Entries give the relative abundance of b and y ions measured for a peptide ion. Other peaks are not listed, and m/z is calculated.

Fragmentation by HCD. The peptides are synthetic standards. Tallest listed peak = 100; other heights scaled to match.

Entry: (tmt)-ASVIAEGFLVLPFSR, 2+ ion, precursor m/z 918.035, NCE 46
388.2393 (100) <b2>
301.2073 (65) <b1>
487.3078 (52) <b3>
175.1190 (41) <y1>
600.3918 (29) <b4>
506.2722 (26) <y4>
857.4930 (25) <b7>
671.4290 (16) <b5>
262.1510 (11) <y2>
800.4716 (10) <b6>
1004.5614 (9) <b8>
619.3562 (7) <y5>
1035.5986 (6) <y9>
718.4246 (3) <y6>
409.2194 (2) <y3>
831.5087 (2) <y7>
1117.6455 (2) <b9>
1235.6783 (2) <y11>
1164.6411 (1) <y10>

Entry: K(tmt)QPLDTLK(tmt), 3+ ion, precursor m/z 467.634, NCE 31
486.3238 (100) <b2>
705.4344 (61) <y4>
376.2757 (56) <y1>
489.3598 (25) <y2>
590.4075 (24) <y3>
458.2893 (10) <y6^2>
243.6655 (7) <b2^2>
818.5185 (6) <y5>
292.1919 (5) <b3^2>
915.5712 (5) <y6>
456.7712 (4) <b6^2>
696.4606 (3) <b4>
811.4875 (3) <b5>
522.3185 (2) <y7^2>
513.3133 (1) <b7^2>

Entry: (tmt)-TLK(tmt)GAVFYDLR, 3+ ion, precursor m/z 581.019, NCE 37
288.2030 (100) <y2>
727.4264 (91) <b9^2>
514.8470 (17) <b6^2>
588.3813 (15) <b7^2>
175.1190 (14) <y1>
465.3128 (12) <b5^2>
1297.7466 (8) <y9>
669.9129 (5) <b8^2>
331.2179 (3) <b1>
401.2836 (3) <b3^2>
705.9189 (3) <y10^2>
783.9684 (3) <b10^2>
940.4887 (3) <y8>
429.7943 (2) <b4^2>
444.3019 (2) <b2>
649.3770 (2) <y9^2>
812.4301 (2) <y6>
929.6184 (2) <b5>
713.3617 (1) <y5>

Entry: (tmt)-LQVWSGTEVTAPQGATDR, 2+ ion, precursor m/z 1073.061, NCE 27
570.3813 (100) <b3>
744.3635 (93) <y7>
471.3128 (80) <b2>
175.1190 (72) <y1>
343.2543 (60) <b1>
1401.7576 (59) <b11>
1575.7397 (53) <y15>
756.4606 (52) <b4>
1389.6605 (52) <y14>
843.4926 (39) <b5>
916.4483 (37) <y9>
1130.6044 (37) <b8>
1015.5167 (34) <y10>
1302.6284 (34) <y13>
1229.6727 (33) <b9>
815.4006 (28) <y8>
1330.7205 (27) <b10>
519.2521 (18) <y5>
1674.8082 (18) <y16>
900.5141 (15) <b6>
1144.5593 (13) <y11>
1971.0021 (13) <b17>
391.1936 (11) <y3>
1001.5618 (11) <b7>

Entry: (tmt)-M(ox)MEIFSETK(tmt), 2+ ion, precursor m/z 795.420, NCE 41
477.3234 (100) <y2>
376.2757 (85) <y1>
840.4664 (76) <y5>
693.3980 (69) <y4>
606.3660 (37) <y3>
953.5505 (29) <y6>
377.2056 (25) <b1>
1082.5931 (18) <y7>
637.2887 (17) <b3>
1213.6335 (15) <y8>
508.2461 (8) <b2>
750.3727 (6) <b4>
897.4412 (2) <b5>

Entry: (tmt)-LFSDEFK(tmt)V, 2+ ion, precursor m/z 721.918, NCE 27
692.3817 (100) <b4>
663.3789 (95) <b7^2>
751.4551 (91) <y4>
343.2543 (75) <b1>
1100.5825 (63) <y7>
490.3227 (37) <b2>
953.5141 (31) <y6>
821.4243 (27) <b5>
622.4125 (26) <y3>
577.3547 (15) <b3>
475.3441 (13) <y2>
866.4821 (9) <y5>
968.4927 (8) <b6>